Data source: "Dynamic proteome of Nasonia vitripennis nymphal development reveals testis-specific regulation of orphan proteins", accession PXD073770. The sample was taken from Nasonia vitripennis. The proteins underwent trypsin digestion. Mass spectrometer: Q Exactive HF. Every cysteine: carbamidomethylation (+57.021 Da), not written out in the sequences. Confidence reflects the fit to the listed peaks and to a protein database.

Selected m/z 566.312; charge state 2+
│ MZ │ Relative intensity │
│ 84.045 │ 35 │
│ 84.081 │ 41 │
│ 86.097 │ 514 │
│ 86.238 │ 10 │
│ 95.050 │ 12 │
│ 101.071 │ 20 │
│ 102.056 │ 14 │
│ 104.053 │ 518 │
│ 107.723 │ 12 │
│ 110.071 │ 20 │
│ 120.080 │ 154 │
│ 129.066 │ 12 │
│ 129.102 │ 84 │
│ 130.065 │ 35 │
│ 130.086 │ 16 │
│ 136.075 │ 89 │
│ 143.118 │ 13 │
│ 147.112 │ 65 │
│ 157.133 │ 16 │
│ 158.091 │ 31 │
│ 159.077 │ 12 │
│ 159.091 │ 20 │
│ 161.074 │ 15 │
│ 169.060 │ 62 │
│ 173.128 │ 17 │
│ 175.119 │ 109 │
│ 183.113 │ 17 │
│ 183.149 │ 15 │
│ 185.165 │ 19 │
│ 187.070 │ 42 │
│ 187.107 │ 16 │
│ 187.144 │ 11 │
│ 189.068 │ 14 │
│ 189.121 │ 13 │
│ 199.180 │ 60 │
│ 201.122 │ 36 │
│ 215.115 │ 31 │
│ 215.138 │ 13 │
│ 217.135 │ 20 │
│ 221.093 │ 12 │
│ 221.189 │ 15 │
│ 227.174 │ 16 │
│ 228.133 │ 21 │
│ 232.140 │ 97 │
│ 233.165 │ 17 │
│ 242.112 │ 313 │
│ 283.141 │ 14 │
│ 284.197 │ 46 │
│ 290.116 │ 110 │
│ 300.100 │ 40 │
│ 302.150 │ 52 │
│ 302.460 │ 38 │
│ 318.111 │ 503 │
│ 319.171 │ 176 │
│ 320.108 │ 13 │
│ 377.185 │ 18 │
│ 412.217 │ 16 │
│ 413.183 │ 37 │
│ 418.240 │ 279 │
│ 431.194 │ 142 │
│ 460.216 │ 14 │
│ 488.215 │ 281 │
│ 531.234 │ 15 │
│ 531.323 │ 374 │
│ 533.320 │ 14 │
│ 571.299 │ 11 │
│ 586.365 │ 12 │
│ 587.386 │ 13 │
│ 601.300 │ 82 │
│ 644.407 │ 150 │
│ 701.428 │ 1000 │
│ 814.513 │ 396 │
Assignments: 175.119: y1; 232.140: y2; 319.171: y3; 418.240: y4; 531.323: y5; 644.407: y6; 701.428: y7; 814.513: y8; 187.070: b2; 318.111: b3; 431.194: b4; 488.215: b5; 601.300: b6; 158.091: y1-NH3; 215.115: y2-NH3; 169.060: b2-H2O; 300.100: b3-H2O; 413.183: b4-H2O; 102.056: a1; 159.077: a2; 290.116: a3; 161.074: int(GM-CO); 187.107: int(VS); 189.068: int(GM); 199.180: int(LI-CO); 227.174: int(LI); 284.197: int(LGL); 302.150: int(GML); 86.097: imm(L/I); 104.053: imm(M)
Candidate peptides: {"[+42.0106]-SGMLGLIVSGR": "confident, 99%"}
PTMs: acetylation on the N-terminus | Explained intensity: 79% | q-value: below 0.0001 | Observed mass: 1130.609 Da